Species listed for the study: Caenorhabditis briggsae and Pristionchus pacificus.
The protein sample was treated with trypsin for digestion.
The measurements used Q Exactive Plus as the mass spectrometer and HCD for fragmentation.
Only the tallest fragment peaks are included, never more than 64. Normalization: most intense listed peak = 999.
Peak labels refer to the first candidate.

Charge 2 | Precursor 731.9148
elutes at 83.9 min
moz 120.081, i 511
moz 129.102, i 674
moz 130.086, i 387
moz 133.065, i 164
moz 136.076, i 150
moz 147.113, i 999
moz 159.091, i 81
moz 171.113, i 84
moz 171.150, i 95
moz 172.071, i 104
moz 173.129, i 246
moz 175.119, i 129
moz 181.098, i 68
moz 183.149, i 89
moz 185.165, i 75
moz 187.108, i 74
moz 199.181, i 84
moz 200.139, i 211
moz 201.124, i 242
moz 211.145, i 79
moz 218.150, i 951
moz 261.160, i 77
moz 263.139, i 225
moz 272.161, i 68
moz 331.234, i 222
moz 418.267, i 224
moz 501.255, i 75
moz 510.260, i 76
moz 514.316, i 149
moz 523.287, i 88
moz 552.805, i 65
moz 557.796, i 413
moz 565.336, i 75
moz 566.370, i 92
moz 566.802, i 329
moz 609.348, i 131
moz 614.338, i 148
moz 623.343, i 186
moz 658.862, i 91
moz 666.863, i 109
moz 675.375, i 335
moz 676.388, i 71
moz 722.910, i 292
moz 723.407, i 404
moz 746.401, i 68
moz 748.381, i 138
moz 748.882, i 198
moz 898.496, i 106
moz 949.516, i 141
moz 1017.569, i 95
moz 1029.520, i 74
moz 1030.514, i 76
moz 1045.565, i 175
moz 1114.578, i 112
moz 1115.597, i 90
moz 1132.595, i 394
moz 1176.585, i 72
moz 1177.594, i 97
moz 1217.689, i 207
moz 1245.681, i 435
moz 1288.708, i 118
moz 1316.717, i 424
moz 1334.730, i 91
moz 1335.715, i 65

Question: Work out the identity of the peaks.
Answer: F immonium at 120.081, y1-H2O at 129.102, y1-NH3 at 130.086, y1 at 147.113, W immonium at 159.091, a2 at 183.149, y2-H2O at 200.139, y2-NH3 at 201.124, b2 at 211.145, y2 at 218.150, SLA internal at 272.161, y3 at 331.234, y4 at 418.267, b4 at 514.316, b8++ at 523.287, b9-H2O++ at 557.796, y5 at 565.336, b9++ at 566.802, b10-H2O++ at 614.338, b10++ at 623.343, b11++ at 658.862, y11-NH3++ at 666.863, y11++ at 675.375, parent-H2O++ at 722.910, parent-NH3++ at 723.407, b7 at 898.496, y8 at 949.516, a8 at 1017.569, b8 at 1045.565, b9-H2O at 1114.578, b9 at 1132.595, a10 at 1217.689, b10 at 1245.681, b11 at 1316.717

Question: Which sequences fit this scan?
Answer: LPFRPTWFSLAK
Match confidence: secure, 99%

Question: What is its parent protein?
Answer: Uncharacterized protein (WBGene00094952, A0A2A6BJL2, Pristionchus pacificus), residues 1483 to 1494; the same sequence is also encoded elsewhere (other genes: 1).